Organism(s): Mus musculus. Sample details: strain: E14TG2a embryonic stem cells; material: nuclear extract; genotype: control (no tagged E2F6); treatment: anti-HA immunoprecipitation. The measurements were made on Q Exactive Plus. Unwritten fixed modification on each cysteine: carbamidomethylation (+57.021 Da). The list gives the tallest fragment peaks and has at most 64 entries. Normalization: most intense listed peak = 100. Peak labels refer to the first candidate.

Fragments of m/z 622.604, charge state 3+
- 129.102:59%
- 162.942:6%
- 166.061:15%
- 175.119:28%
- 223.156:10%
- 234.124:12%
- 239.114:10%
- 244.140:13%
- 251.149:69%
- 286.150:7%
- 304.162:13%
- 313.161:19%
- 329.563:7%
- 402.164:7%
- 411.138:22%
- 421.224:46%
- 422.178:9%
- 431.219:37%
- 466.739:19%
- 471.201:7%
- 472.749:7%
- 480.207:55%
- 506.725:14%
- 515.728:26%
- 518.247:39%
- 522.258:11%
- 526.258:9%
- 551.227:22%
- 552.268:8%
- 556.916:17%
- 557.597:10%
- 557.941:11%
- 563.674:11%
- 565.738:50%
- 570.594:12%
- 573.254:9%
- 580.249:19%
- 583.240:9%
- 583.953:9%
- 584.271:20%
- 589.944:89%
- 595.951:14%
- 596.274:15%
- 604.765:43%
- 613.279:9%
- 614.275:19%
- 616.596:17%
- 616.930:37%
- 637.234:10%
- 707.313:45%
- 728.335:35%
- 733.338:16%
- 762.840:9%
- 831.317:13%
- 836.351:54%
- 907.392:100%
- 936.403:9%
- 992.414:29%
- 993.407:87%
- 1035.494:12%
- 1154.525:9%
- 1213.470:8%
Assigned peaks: 175.119 y1 +R | 422.178 y3 +SC | 551.227 y4 +E | 707.313 y6 +GV | 836.351 y7 +E | 907.392 y8 +A | 1035.494 y9 +K | 518.247 y9++ | 728.335 y13++ | 244.140 b2 +SR | 411.138 b3 +S[+79.9663] | 637.234 b5 +PE | 831.317 b7 +GH | 480.207 b8++ +K | 515.728 b9++ +A | 580.249 b10++ +E | 1154.525 y10-H2O | 762.840 y14-H3PO4++ | 313.161 b3-H3PO4 | 596.274 b6-H3PO4 | 733.338 b7-H3PO4 | 431.219 b8-H3PO4++ | 471.201 b8-H2O++ | 466.739 b9-H3PO4++ | 506.725 b9-H2O++ | 589.944 prec-H3PO4+++ | 616.596 prec-H2O+++ | 616.930 prec-NH3+++
Candidate: SRS[+79.9663]PEGHKAEGVESCR [very high]
Modified residues: phosphorylation on S3
Elemental formula: C70H117N26O30PS
Bonds covered: 10 of 15
Protein's organism: Mus musculus
Neutral mass: 1864.790 Da
Residues the ladder does not order: S1-R2, P4-E5, G6-H7, G11-V12, S14-C15